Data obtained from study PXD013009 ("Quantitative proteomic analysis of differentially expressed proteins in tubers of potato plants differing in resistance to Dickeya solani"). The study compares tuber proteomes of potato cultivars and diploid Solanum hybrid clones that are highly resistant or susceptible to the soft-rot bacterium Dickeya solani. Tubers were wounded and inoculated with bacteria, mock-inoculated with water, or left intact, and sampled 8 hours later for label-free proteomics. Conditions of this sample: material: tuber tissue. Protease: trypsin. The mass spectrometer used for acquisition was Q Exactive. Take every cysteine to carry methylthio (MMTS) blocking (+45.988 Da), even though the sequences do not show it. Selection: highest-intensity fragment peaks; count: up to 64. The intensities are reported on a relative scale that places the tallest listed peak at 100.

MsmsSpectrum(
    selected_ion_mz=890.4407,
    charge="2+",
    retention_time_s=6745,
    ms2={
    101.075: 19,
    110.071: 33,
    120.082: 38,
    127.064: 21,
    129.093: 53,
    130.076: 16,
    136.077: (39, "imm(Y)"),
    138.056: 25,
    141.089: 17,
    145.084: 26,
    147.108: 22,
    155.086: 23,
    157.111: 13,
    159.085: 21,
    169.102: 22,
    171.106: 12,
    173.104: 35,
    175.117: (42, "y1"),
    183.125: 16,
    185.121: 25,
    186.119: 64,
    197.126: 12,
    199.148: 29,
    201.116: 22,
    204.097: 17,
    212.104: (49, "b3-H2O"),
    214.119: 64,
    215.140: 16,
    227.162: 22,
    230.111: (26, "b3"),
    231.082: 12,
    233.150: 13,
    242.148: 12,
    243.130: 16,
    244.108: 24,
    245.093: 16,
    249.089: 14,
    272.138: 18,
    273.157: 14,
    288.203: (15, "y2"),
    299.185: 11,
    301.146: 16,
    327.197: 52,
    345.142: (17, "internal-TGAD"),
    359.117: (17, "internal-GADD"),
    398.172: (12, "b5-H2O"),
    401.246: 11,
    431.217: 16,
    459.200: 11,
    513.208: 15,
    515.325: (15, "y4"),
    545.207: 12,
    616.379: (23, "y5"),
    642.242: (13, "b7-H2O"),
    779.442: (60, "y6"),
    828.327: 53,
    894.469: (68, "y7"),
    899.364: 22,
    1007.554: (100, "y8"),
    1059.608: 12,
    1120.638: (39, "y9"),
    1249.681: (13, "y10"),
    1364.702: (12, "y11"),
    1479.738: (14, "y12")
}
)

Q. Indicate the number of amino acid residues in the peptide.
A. 16 residues.

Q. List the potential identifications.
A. ATGADDEILDYTNLLR (secure, 99%)

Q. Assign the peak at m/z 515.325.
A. That's y4 at m/z 515.325, in other words the last 4 residues (NLLR), charge 1+.

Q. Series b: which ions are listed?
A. b3.